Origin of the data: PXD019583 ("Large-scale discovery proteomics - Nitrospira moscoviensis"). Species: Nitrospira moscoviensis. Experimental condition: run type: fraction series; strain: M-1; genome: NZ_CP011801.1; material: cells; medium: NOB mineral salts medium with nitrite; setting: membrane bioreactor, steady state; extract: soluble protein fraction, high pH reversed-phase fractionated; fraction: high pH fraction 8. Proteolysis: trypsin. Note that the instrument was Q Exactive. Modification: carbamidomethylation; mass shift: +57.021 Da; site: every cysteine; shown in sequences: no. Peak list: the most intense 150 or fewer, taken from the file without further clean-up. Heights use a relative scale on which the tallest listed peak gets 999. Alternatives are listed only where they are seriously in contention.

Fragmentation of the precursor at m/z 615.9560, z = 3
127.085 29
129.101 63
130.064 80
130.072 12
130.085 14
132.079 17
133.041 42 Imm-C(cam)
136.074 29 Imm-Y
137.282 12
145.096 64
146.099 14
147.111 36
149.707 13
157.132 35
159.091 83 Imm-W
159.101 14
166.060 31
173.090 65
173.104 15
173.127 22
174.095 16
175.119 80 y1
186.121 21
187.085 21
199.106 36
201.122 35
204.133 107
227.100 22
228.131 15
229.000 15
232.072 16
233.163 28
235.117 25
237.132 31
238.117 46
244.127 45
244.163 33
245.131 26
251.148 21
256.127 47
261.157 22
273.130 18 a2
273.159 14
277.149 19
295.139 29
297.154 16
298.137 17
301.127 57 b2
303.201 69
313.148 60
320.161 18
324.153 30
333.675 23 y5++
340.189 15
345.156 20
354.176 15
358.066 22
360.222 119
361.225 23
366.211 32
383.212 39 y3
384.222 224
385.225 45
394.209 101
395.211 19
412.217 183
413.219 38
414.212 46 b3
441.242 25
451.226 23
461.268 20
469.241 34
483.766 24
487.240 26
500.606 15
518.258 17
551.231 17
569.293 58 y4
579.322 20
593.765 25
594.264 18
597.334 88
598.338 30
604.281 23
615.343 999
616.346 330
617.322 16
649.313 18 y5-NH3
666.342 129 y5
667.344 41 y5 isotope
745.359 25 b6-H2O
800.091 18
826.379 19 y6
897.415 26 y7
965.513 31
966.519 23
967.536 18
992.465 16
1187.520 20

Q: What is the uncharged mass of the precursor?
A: The calculation (m/z − 1.00728) × 3 returns 1844.846 Da.

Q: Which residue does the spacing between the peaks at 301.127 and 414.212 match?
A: The distance between the peaks is 113.085, which fits the residue mass of leucine or isoleucine (L/I), 113.084.

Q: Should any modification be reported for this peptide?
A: No, there is none to report.

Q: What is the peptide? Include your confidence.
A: YHLYVSWACPWAHR (confident)

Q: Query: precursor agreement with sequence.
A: Calculated m/z 615.9596 implies an error of -5.8 ppm.